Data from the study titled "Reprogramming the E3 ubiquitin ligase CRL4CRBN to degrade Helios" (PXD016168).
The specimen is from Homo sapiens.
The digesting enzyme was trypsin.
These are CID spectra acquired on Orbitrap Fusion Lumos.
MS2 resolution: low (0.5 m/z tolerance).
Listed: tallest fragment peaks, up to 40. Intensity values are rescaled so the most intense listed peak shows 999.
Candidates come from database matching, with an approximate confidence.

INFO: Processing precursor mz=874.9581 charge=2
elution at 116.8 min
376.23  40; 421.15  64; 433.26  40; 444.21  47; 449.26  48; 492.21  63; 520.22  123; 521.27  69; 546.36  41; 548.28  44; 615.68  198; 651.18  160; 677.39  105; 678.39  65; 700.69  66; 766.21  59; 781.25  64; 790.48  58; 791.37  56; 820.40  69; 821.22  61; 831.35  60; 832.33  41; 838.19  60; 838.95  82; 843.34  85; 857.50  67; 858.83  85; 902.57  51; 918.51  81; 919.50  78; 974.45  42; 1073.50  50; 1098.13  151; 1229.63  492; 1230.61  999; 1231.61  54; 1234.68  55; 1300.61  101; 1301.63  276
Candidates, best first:
  FAMVAPDVQIEDGK(tmt) | very high
Monoisotopic mass: 1747.9018 Da | Error: -0.1 ppm | Intensity explained: 39% | Bond coverage: 8 of 13 | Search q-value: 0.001 | Precursor neutral mass: 1747.902 Da
Fragment ions: 376.23 = y1 | 433.26 = y2 | 548.28 = y3 | 677.39 = y4 | 790.48 = y5 | 918.51 = y6 | 1229.63 = y9 | 615.68 = y9^2 | 1300.61 = y10 | 651.18 = y10^2 | 449.26 = b4 | 520.22 = b5 | 831.35 = b8 | 421.15 = a4 | 492.21 = a5 | 832.33 = b8 13C